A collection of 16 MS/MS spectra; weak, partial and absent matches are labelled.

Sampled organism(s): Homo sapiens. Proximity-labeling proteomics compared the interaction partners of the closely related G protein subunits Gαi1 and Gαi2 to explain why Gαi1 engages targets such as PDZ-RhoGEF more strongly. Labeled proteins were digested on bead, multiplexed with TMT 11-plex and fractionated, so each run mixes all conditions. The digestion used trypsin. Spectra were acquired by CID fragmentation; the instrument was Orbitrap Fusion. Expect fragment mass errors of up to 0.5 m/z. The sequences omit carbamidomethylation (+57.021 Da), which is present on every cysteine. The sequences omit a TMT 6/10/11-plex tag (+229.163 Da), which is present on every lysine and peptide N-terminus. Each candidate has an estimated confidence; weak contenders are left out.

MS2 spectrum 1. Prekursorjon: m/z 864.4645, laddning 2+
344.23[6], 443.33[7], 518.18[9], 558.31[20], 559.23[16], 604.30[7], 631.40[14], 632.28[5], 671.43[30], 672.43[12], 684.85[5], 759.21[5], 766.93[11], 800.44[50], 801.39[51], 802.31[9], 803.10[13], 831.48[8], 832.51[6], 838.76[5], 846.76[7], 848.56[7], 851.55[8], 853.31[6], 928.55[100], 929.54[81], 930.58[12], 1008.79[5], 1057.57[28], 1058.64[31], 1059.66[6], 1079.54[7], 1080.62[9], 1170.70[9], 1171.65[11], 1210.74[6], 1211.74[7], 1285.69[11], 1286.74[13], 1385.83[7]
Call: no confident match

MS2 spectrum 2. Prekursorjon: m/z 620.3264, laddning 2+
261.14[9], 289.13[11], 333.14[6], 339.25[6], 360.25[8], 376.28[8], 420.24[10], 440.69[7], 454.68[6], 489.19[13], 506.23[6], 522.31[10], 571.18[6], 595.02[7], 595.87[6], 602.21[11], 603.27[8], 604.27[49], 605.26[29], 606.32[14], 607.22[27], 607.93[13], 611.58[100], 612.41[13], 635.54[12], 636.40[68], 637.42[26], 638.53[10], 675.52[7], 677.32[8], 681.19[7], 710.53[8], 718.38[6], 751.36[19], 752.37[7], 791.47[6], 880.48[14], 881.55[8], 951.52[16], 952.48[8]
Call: unknown

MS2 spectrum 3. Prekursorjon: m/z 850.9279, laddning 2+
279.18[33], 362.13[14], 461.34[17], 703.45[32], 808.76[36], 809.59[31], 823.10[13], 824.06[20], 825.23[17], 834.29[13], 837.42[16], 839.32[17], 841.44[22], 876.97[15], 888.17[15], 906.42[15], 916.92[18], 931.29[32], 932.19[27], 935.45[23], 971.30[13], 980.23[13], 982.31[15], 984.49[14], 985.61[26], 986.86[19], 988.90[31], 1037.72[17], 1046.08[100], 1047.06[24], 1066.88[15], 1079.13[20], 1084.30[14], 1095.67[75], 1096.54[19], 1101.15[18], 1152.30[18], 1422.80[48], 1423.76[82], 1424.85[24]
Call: no confident match

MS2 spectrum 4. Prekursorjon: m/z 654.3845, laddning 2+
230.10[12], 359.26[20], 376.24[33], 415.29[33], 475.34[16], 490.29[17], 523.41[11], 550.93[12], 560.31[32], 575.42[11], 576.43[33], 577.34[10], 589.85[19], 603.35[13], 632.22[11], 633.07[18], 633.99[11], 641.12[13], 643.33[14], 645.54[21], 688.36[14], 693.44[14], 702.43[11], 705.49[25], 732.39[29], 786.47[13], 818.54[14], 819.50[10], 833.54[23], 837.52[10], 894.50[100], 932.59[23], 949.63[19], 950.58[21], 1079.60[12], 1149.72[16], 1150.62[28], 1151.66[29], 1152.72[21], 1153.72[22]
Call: EMLETVK 0.95
PTMs: only the fixed ones
Calculated monoisotopic mass: 1306.7572 Da
Explained intensity: 38%
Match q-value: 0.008
Order taken from the database: none
Ion assignments:
* 376.24 = y1+
* 475.34 = y2+
* 576.43 = y3+
* 705.49 = y4+
* 818.54 = y5+
* 949.63 = y6+
* 359.26 = b1+
* 490.29 = b2+
* 603.35 = b3+
* 732.39 = b4+
* 833.54 = b5+
* 575.42 = a3+
* 932.59 = b6+ or y6-NH3+
* 645.54 = prec-H2O++
* 577.34 = y3+ iso1

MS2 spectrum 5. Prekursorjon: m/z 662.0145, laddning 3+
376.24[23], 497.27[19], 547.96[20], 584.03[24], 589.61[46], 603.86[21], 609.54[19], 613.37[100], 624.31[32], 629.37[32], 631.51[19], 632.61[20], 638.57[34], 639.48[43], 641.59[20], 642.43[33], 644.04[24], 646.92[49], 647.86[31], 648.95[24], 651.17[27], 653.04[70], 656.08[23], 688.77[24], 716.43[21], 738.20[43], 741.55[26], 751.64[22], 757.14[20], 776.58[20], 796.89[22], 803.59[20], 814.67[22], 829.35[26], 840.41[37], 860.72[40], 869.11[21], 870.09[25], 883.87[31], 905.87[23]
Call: unidentified

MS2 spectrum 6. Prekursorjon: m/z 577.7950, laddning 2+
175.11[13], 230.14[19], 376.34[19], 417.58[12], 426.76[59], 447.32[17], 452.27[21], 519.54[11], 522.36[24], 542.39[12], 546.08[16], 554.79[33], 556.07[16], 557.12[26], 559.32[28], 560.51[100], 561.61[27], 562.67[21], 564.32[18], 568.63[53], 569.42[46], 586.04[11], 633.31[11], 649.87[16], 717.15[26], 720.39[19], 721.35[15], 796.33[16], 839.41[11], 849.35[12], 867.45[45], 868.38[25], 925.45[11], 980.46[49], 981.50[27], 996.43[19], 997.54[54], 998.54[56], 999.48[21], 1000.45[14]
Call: ECNSFLR 0.85
PTMs: only the fixed ones
Calculated monoisotopic mass: 1153.5753 Da
Explained intensity: 29%
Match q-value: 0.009
Order taken from the database: none
Ion assignments:
* 175.11 = y1+
* 522.36 = y4+
* 796.33 = y6+
* 519.54 = b2+
* 633.31 = b3+
* 720.39 = b4+
* 867.45 = b5+
* 980.46 = b6+
* 849.35 = b5-H2O+
* 568.63 = prec-H2O++
* 868.38 = b5+ iso1
* 981.50 = b6+ iso1

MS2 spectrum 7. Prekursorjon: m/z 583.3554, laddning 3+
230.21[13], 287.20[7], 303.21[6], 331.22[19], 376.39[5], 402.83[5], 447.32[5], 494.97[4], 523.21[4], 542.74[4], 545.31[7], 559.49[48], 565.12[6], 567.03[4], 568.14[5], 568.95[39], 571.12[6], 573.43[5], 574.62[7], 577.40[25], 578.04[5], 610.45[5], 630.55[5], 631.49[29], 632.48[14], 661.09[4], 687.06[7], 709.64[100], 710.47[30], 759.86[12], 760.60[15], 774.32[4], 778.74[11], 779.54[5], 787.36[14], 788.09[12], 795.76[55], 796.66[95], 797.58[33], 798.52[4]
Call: TPTSSGKPSAK 0.98
PTMs: only the fixed ones
Calculated monoisotopic mass: 1747.0448 Da
Explained intensity: 43%
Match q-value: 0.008
Order taken from the database: S5-G6, P8-S9
Ion assignments:
* 376.39 = y1+
* 447.32 = y2+
* 631.49 = y4+
* 494.97 = y5++
* 567.03 = y7++
* 610.45 = y8++
* 661.09 = y9++
* 709.64 = y10++
* 331.22 = b1+
* 760.60 = b6+
* 559.49 = b7++
* 687.06 = b10++
* 303.21 = a1+
* 577.40 = prec-H2O+++
* 632.48 = y4+ iso1

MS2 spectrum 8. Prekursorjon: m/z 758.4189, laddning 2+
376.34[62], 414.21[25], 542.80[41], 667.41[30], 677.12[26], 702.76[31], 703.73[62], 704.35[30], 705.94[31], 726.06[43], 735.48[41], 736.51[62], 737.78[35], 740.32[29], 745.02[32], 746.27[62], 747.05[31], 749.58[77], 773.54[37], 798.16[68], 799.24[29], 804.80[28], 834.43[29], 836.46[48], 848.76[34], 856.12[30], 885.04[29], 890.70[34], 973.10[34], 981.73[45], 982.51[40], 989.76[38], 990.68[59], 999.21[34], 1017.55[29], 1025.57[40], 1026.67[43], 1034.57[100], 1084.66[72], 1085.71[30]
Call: unassigned

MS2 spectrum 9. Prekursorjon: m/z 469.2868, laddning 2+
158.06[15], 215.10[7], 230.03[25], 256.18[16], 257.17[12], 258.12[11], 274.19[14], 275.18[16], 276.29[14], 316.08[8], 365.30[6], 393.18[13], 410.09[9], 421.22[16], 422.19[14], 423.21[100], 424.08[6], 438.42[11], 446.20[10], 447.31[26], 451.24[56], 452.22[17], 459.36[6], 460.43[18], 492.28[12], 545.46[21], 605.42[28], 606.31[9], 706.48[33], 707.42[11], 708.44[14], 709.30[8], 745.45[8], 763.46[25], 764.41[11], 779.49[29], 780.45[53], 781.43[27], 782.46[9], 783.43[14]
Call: no peptide assigned

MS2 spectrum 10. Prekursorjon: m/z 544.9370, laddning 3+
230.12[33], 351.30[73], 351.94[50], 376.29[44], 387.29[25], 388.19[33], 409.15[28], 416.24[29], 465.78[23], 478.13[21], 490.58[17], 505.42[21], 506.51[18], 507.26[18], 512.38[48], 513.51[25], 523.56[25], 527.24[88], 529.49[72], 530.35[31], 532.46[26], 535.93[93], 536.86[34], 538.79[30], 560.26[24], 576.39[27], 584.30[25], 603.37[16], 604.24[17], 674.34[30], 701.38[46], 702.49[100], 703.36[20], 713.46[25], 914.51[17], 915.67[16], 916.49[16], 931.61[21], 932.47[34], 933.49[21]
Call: unassigned

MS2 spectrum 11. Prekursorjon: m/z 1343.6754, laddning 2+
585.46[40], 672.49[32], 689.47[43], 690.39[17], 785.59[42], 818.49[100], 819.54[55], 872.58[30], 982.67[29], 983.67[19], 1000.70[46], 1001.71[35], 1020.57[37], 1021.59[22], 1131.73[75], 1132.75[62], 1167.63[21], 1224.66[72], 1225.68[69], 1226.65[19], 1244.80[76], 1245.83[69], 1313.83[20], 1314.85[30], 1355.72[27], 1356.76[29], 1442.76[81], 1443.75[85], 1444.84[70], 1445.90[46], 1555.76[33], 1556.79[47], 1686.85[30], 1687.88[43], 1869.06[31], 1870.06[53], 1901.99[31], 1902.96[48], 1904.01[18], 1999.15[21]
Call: LIESLSQMLSMGFSDEGGWLTR 0.99
PTMs: only the fixed ones
Calculated monoisotopic mass: 2685.3345 Da
Explained intensity: 76%
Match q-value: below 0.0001
Order taken from the database: L1-E3, S14-D15, G17-R22
Ion assignments:
* 689.47 = y6+
* 818.49 = y7+
* 1020.57 = y9+
* 1167.63 = y10+
* 1224.66 = y11+
* 1355.72 = y12+
* 1442.76 = y13+
* 1555.76 = y14+
* 1686.85 = y15+
* 1901.99 = y17+
* 585.46 = b3+
* 672.49 = b4+
* 785.59 = b5+
* 872.58 = b6+
* 1000.70 = b7+
* 1131.73 = b8+
* 1244.80 = b9+
* 1869.06 = b15+
* 982.67 = b7-H2O+
* 1313.83 = b10-H2O+
* 1314.85 = b10-NH3+
* 690.39 = y6+ iso1
* 819.54 = y7+ iso1
* 1001.71 = b7+ iso1
* 1021.59 = y9+ iso1
* 1132.75 = b8+ iso1
* 1225.68 = y11+ iso1
* 1245.83 = b9+ iso1
* 1443.75 = y13+ iso1

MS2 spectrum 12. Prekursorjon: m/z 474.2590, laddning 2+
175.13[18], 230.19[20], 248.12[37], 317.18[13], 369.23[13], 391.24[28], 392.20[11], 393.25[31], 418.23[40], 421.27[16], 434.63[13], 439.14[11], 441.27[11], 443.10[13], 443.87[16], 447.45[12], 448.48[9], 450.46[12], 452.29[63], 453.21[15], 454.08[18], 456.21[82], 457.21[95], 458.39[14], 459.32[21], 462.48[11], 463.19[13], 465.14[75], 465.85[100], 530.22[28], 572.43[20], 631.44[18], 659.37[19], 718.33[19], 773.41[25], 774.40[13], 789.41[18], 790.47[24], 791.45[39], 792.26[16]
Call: STPGSNR 0.65
Ion assignments:
* 175.13 = y1+
* 530.22 = y5+
* 317.18 = b1+
* 418.23 = b2+
* 572.43 = b4+
* 659.37 = b5+
* 773.41 = b6+
* 465.14 = prec-H2O++
* 774.40 = b6+ iso1

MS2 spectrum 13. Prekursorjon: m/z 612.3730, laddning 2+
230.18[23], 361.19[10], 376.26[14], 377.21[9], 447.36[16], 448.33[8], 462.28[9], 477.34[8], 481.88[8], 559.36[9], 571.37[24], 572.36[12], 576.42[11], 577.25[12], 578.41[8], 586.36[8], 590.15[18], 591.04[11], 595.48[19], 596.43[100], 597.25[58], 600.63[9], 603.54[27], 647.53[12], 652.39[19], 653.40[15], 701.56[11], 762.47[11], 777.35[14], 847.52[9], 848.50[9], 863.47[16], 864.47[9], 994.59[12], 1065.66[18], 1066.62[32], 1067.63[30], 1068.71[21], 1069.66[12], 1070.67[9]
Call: FAEGITK 0.90
PTMs: only the fixed ones
Calculated monoisotopic mass: 1222.7327 Da
Explained intensity: 16%
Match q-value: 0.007
Order taken from the database: A2-E3
Ion assignments:
* 376.26 = y1+
* 477.34 = y2+
* 590.15 = y3+
* 647.53 = y4+
* 847.52 = y6+
* 577.25 = b3+
* 559.36 = b3-H2O+
* 603.54 = prec-H2O++

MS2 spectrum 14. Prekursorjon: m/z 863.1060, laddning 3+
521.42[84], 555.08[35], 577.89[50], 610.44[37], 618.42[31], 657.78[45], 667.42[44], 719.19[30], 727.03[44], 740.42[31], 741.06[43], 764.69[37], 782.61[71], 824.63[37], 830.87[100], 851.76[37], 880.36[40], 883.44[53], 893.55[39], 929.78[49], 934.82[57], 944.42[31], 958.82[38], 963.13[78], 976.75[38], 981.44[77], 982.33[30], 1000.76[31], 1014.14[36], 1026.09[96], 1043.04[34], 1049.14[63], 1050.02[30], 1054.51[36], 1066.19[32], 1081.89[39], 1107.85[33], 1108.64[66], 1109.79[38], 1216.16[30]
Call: no confident match

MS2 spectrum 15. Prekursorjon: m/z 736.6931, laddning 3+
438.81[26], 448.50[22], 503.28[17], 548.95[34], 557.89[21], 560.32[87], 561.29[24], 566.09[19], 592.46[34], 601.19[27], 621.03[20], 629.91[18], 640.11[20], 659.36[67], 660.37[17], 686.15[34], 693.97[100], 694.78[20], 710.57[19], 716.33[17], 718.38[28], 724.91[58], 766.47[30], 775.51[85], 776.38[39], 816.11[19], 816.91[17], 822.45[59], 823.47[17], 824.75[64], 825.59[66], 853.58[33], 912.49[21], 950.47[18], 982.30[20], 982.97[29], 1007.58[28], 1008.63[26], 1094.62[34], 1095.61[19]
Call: not identified

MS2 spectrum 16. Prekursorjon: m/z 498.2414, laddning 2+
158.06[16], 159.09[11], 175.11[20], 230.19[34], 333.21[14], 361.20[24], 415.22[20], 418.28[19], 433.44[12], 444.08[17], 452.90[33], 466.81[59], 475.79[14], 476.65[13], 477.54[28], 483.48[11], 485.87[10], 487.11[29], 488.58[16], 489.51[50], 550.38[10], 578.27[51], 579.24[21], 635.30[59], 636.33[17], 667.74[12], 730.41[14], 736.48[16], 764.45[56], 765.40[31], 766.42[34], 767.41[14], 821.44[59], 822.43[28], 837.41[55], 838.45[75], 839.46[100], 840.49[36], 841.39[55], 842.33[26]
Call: none found